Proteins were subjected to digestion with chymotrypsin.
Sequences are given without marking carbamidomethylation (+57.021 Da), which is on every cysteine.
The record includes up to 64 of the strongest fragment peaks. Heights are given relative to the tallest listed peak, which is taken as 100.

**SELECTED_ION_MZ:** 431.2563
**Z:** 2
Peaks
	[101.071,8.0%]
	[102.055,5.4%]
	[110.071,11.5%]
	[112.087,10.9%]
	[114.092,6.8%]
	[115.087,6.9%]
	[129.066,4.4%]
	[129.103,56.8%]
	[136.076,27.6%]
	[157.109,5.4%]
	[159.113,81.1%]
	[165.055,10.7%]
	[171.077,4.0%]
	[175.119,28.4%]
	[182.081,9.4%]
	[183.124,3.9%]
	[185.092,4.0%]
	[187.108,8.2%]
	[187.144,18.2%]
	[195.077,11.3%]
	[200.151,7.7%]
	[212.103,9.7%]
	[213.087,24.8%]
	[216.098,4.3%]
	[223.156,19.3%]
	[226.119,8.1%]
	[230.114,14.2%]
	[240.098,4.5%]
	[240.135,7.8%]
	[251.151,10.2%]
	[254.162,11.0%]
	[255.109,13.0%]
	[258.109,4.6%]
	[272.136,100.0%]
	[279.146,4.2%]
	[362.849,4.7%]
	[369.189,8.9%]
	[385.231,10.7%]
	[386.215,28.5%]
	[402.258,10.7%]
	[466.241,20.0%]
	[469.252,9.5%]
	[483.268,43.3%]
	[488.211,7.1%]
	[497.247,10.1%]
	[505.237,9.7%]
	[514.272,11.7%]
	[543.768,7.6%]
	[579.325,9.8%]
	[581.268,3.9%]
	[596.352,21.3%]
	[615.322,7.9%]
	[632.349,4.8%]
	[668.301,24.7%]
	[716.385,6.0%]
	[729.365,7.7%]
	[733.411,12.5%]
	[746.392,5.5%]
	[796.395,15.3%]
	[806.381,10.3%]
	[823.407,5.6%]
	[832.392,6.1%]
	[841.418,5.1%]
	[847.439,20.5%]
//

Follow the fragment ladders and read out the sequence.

The precursor has m/z 431.2563 and charge 2+, which gives a neutral mass of 860.498 Da.

y series | from C-terminus | start H2O + H+ (19.018):
y2 230.114: +211.096 = a gap that may be N + P (this step gives no order)
y3 386.215: +156.101 = R
y4 483.268: +97.053 = P
y5 596.352: +113.084 = L/I
y6 733.411: +137.059 = H
Between the last y ion and the whole peptide (MH+): 128.09 = K

Reading, N- to C-terminus: KHLPR<gap 211.096> (unresolved stretches are given as masses). L is written for L/I.

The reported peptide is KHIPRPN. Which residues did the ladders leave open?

211.096: PN, 211.096 by calculation
Calculated mass 860.498 Da; observed 860.498 Da.

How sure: 99%
What each peak is: 110.071 [H immonium], 112.087 [R-NH3 immonium], 212.103 [y2-H2O], 213.087 [y2-NH3], 230.114 [y2], 369.189 [y3-NH3], 386.215 [y3], 466.241 [y4-NH3], 483.268 [y4], 579.325 [y5-NH3], 596.352 [y5], 716.385 [y6-NH3], 733.411 [y6]